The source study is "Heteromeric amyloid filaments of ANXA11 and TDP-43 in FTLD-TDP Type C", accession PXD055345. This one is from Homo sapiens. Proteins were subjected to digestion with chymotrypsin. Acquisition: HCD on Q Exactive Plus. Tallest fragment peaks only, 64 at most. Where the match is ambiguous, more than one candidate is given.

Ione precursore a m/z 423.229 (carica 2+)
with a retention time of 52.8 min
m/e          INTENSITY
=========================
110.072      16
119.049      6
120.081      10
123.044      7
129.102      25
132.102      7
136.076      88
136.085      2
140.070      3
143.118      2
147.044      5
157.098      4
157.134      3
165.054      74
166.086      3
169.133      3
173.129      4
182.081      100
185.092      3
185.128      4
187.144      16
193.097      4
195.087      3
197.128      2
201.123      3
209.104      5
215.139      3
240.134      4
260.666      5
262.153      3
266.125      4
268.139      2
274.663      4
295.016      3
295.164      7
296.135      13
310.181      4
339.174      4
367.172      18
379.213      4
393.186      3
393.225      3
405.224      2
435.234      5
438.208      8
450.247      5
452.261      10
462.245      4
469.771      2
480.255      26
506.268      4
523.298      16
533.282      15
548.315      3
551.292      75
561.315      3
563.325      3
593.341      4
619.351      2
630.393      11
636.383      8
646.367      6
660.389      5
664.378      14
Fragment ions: 110.07 (immonium H), 136.08 (immonium Y), 157.13 (internal-AL-CO), 182.08 (y1), 185.13 (internal-AL), 195.09 (internal-GH), 209.10 (internal-HA), 266.13 (internal-GHA), 268.14 (a3), 295.16 (y2), 296.14 (b3), 339.17 (a4), 367.17 (b4), 393.23 (internal-HALA), 452.26 (a5), 462.25 (b5-H2O), 480.26 (b5), 523.30 (a6), 533.28 (b6-H2O), 551.29 (b6), 636.38 (a7), 646.37 (b7-H2O), 664.38 (b7)
ID: TGHALALY [0.99]
Calculated mass: 844.4443 Da
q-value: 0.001
Stretches of unproven order: T1-H3